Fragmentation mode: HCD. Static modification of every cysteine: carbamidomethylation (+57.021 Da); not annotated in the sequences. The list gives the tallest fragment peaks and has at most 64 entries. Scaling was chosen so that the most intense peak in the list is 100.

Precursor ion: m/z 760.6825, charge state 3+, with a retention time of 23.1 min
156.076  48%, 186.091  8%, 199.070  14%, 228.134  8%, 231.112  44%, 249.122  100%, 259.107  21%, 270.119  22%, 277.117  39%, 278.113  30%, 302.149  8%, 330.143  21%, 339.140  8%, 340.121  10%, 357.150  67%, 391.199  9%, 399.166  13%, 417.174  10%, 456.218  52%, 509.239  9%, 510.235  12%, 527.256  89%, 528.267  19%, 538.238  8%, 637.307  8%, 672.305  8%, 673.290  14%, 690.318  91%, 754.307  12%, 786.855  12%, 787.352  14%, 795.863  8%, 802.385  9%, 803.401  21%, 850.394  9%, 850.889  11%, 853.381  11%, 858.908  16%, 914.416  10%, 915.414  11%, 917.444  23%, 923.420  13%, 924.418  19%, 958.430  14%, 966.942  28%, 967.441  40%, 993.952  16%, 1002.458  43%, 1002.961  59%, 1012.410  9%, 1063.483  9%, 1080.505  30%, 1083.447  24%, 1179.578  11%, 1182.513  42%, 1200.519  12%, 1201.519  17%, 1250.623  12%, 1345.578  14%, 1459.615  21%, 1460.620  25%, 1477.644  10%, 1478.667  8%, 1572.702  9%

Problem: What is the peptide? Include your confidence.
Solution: EFASENTNHAVYNLYAVSNH, probability 99%

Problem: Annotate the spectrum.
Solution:
156.076	y1+
228.134	internal-NL
249.122	a2+
259.107	b2-H2O+
270.119	y2+
277.117	b2+
278.113	internal-YN
330.143	b3-H2O+
339.140	y3-H2O+
340.121	y3-NH3+
357.150	y3+
391.199	internal-YNL
417.174	b4-H2O+
456.218	y4+
509.239	y5-H2O+
510.235	y5-NH3+
527.256	y5+
672.305	y6-H2O+
673.290	y6-NH3+
690.318	y6+
786.855	b14-H2O++
787.352	b14-NH3++
795.863	b14++
803.401	y7+
850.394	y15-NH3++
850.889	y15-NH3++ isotope
858.908	y15++
914.416	y16-H2O++
917.444	y8+
923.420	y16++
958.430	y17-NH3++
966.942	y17++
967.441	y17++ isotope
993.952	y18-NH3++
1002.458	y18++
1002.961	y18++ isotope
1012.410	b9-H2O+
1063.483	y9-NH3+
1080.505	y9+
1083.447	b10-H2O+
1179.578	y10+
1182.513	b11-H2O+
1200.519	b11+
1201.519	b11+ isotope
1250.623	y11+
1345.578	b12-H2O+
1459.615	b13-H2O+
1460.620	b13-H2O+ isotope
1572.702	b14-H2O+